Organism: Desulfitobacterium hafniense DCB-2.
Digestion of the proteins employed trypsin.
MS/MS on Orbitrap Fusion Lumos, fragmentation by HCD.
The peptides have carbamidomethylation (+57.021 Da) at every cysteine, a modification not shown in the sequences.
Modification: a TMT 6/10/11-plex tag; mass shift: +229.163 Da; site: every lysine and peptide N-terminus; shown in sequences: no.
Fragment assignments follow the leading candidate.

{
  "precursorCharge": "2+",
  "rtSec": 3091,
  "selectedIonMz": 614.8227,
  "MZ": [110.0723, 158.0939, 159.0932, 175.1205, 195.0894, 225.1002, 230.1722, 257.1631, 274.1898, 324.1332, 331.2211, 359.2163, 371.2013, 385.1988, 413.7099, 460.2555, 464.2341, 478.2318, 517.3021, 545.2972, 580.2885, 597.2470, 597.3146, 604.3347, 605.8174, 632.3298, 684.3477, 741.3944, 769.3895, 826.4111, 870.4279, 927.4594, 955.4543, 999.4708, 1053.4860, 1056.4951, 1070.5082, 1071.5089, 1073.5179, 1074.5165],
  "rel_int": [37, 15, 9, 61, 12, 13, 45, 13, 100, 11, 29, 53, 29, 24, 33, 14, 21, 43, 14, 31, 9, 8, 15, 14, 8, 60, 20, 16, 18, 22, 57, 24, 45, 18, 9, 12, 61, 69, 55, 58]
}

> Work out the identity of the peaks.
110.07: imm(H)
158.09: y1-NH3
159.09: imm(W)
175.12: y1
195.09: internal-HG
225.10: internal-SH
230.17: tag ion
257.16: y2-NH3
274.19: y2
324.13: internal-HGE
331.22: a1
359.22: b1
385.20: b4^2+
413.71: b5^2+
460.26: y4
478.23: b6^2+
517.30: a2
545.30: b2
580.29: y5-NH3
597.31: y5
604.33: a3
605.82: precursor-H2O^2+
632.33: b3
684.35: y6
741.39: a4
769.39: b4
826.41: b5
870.43: y7
927.46: a6
955.45: b6

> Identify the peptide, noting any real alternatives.
EWSHGEVR
P(correct): 99%
Also possible: nothing close

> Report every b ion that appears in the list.
b1, b2, b3, b4, b5 and b6.

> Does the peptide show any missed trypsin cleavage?
Missed cleavages: none.